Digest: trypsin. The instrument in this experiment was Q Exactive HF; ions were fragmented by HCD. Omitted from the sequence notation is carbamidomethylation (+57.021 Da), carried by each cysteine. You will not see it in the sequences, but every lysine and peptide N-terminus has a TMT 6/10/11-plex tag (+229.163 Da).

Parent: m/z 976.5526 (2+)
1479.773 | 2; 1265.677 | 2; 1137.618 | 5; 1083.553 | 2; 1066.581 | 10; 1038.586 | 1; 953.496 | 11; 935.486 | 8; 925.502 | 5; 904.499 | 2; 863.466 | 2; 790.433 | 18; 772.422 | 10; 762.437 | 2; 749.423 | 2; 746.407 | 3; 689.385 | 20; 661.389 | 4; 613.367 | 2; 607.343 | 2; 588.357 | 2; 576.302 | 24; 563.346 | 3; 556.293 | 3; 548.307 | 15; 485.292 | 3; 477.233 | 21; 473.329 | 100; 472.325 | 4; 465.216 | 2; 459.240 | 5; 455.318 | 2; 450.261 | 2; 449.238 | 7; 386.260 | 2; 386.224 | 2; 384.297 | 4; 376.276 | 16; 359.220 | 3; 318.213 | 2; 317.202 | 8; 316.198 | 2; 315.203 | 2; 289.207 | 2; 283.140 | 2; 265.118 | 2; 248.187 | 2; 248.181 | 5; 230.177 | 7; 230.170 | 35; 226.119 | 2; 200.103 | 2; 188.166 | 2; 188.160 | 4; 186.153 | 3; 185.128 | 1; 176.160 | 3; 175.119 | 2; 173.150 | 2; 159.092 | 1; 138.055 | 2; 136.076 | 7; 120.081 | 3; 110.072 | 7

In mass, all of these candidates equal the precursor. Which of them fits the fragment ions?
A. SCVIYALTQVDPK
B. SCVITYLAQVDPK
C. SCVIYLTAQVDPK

Final answer: B, SCVITYLAQVDPK.

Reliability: 99%
Peaks accounted for: 376.28 is y1 | 473.33 is y2 | 588.36 is y3 | 317.20 is b1 | 477.23 is b2 | 576.30 is b3 | 689.39 is b4 | 790.43 is b5 | 953.50 is b6 | 1066.58 is b7 | 1137.62 is b8 | 1265.68 is b9 | 1479.77 is b11 | 455.32 is y2-H2O | 772.42 is b5-H2O | 935.49 is b6-H2O | 289.21 is a1 | 449.24 is a2 | 548.31 is a3 | 661.39 is a4 | 762.44 is a5 | 925.50 is a6 | 1038.59 is a7 | 185.13 is internal-LA | 200.10 is internal-AQ | 265.12 is internal-TY | 136.08 is Imm-Y | 230.17 is whole tag